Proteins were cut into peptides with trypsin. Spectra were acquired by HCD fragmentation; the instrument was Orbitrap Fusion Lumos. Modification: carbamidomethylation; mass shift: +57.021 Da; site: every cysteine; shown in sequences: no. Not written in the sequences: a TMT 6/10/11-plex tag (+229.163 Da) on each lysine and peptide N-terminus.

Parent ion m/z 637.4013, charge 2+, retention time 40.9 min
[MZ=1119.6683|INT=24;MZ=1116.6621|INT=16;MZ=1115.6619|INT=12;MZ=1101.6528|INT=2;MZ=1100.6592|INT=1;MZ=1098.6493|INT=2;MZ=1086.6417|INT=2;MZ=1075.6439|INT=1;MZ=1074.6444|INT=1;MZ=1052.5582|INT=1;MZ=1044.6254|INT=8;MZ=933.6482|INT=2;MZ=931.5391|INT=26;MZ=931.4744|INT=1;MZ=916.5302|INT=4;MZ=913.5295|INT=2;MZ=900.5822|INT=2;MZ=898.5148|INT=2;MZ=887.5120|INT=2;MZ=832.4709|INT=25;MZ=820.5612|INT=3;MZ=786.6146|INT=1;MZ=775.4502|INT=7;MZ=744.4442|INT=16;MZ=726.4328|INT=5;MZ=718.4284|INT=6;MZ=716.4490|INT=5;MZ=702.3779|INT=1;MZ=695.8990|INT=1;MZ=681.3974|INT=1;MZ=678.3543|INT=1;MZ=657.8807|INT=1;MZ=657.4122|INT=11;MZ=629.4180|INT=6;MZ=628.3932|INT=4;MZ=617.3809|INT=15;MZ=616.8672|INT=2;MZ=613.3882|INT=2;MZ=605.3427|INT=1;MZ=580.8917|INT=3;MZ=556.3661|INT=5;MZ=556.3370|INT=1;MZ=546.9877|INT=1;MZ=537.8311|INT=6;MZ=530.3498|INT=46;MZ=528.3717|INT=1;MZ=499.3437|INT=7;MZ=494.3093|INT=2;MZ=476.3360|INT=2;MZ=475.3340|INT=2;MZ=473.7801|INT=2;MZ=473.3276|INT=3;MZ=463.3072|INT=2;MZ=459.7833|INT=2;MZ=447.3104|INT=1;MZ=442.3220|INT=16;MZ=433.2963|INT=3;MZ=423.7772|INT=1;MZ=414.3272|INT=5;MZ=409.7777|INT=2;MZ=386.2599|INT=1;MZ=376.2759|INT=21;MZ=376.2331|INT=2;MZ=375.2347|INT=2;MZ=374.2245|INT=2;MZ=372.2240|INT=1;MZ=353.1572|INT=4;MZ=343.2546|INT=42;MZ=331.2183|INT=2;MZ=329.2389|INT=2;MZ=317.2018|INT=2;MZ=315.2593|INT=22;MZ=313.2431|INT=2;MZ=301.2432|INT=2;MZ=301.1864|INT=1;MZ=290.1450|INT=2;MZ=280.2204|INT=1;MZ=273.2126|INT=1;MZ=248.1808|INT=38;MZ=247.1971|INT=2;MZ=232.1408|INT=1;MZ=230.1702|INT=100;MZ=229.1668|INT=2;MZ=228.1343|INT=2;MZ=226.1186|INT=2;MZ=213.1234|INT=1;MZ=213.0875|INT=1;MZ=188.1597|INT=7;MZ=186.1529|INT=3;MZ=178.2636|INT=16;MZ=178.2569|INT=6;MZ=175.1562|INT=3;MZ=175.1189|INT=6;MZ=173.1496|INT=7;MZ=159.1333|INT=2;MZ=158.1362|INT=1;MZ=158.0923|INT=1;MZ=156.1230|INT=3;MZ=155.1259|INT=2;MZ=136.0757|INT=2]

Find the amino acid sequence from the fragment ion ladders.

Since the precursor at m/z 637.4013 has charge 2+, its neutral mass is 1272.788 Da.

Starting from water plus a proton (19.018), the y series reads from the C-terminus:
y1 376.2759: +357.2581 = K(+229.16)
y2 433.2963: +57.0204 = G
y3 530.3498: +97.0535 = P
y4 617.3809: +87.0311 = S
y5 718.4284: +101.0475 = T
y6 775.4502: +57.0218 = G
y7 832.4709: +57.0207 = G
y8 931.5391: +99.0682 = V
From the final y ion to the whole peptide (MH+): 342.26 = L/I with the terminal +229.16

Reading the b ions from the N-terminus, with a proton (1.007) as the start:
b1 343.2546: +342.2473 = L/I with the terminal +229.16
b2 442.3220: +99.0674 = V
b3 499.3437: +57.0217 = G
b4 556.3661: +57.0224 = G
b5 657.4122: +101.0461 = T
b6 744.4442: +87.0320 = S
b8 898.5148: +154.0706 = possibly G + P
From: last b ion; to: whole peptide (MH+ - H2O); difference: 357.27 = K(+229.16)

The peptide matched here is LVGGTSPGK; its mass is calculated as 1272.781 Da. These steps cannot tell L from I.

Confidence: almost certain
Ion assignments:
mz,ion
230.1702,intact tag
315.2593,a1
343.2546,b1
376.2759,y1
414.3272,a2
433.2963,y2
442.3220,b2
499.3437,b3
528.3717,a4
530.3498,y3
556.3661,b4
617.3809,y4
628.3932,precursor-H2O^2+
629.4180,a5
657.4122,b5
716.4490,a6
718.4284,y5
726.4328,b6-H2O
744.4442,b6
775.4502,y6
832.4709,y7
898.5148,b8
913.5295,y8-H2O
931.5391,y8